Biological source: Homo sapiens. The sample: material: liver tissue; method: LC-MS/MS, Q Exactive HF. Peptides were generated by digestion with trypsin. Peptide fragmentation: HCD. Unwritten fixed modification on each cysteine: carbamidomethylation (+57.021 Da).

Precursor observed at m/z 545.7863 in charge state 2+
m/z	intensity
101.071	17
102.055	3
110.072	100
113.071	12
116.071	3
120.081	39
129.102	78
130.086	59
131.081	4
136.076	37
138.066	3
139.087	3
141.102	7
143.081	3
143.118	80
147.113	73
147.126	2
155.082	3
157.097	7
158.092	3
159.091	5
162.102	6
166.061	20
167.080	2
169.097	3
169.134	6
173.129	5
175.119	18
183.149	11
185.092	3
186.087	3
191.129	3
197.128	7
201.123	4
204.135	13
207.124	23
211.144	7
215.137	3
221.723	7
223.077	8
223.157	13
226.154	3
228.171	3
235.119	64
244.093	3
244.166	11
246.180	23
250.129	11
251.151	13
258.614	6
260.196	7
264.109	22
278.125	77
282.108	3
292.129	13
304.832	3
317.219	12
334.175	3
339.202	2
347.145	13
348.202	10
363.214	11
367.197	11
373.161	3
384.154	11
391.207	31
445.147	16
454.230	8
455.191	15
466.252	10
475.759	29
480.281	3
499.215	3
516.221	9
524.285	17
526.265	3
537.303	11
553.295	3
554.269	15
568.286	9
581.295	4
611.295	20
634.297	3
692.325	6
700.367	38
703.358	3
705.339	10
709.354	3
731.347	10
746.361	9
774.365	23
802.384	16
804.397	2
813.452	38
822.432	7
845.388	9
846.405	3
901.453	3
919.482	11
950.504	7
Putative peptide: [Carbamyl]-PHIYGYAVK
Match probability: 0.99
Competing matches: none found
PTMs: carbamylation on the N-terminus
Molecular formula: C52H75N13O13
Calculated mass: 1089.5607 Da
Error: -2.5 ppm
Precursor neutral mass: 1089.558 Da
Residues whose order the peaks leave open: none
Marked peaks:
* 147.113 = y1 +K
* 246.180 = y2 +V
* 317.219 = y3 +A
* 480.281 = y4 +Y
* 537.303 = y5 +G
* 700.367 = y6 +Y
* 813.452 = y7 +I
* 950.504 = y8 +H
* 475.759 = y8++
* 278.125 = b2 +[Carbamyl]-PH
* 391.207 = b3 +I
* 554.269 = b4 +Y
* 611.295 = b5 +G
* 774.365 = b6 +Y
* 845.388 = b7 +A
* 129.102 = y1-H2O
* 130.086 = y1-NH3
* 228.171 = y2-H2O
* 113.071 = a1
* 250.129 = a2
* 363.214 = a3
* 746.361 = a6
* 223.157 = internal HI-CO
* 251.151 = internal HI
* 292.129 = internal GYA
* 334.175 = internal IYG
* 384.154 = internal YGY
* 455.191 = internal YGYA
* 110.072 = imm. H
* 136.076 = imm. Y